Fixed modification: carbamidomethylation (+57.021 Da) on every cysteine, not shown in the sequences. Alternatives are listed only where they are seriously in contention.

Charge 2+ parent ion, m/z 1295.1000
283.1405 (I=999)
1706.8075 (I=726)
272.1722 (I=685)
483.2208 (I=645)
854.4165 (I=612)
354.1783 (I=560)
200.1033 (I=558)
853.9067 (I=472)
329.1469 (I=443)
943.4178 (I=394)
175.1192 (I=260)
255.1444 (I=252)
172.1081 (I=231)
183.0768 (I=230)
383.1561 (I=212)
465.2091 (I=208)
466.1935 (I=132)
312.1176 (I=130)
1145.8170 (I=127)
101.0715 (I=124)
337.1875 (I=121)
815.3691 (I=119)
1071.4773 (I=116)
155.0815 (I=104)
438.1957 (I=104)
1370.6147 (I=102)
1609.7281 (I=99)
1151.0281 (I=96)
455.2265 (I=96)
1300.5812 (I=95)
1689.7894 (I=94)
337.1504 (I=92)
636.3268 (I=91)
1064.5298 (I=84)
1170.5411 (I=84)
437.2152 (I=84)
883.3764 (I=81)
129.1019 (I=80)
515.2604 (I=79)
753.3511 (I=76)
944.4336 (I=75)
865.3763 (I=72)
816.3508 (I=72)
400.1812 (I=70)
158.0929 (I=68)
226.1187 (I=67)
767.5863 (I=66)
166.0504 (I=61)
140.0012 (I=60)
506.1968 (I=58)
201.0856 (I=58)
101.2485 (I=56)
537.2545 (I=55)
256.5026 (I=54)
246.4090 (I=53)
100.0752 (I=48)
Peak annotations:
y1 +R 175.1192
y2 +P 272.1722
y4 +NE 515.2604
y7 +GNE 815.3691
y9 +GA 943.4178
y10 +Q 1071.4773
y11 +V 1170.5411
y13 +AE 1370.6147
y16 +PAA 1609.7281
y17 +P 1706.8075
y17^2 853.9067
b2 +AQ 200.1033
b3 +E 329.1469
b4 +A 400.1812
b8 753.3511
y1-NH3 158.0929
y2-NH3 255.1444
y17-NH3 1689.7894
b2-NH3 183.0768
b3-NH3 312.1176
b4-NH3 383.1561
b9-NH3 865.3763
a2 172.1081
internal PG 155.0815
internal EA 201.0856
internal APG 226.1187
internal PGQ 283.1405
internal PPAA 337.1875
internal APGQ 354.1783
internal PGQAE 483.2208
imm Q 101.0715
Leading candidate: AQEAPGQAEPPAAAEVQGAGNENEPR via the M+1 peak (0.70) or AQEAPGQ(deam)AEPPAAAEVQGAGNENEPR (0.20)
Deamidation and a 13C precursor both add about 1 Da.
Protein match: Na(+)/H(+) exchange regulatory cofactor NHE-RF1 (NHERF1, O14745)
Taxon: Homo sapiens

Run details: The sample material stems from Homo sapiens. The protease used was trypsin. Method used for fragmentation: HCD.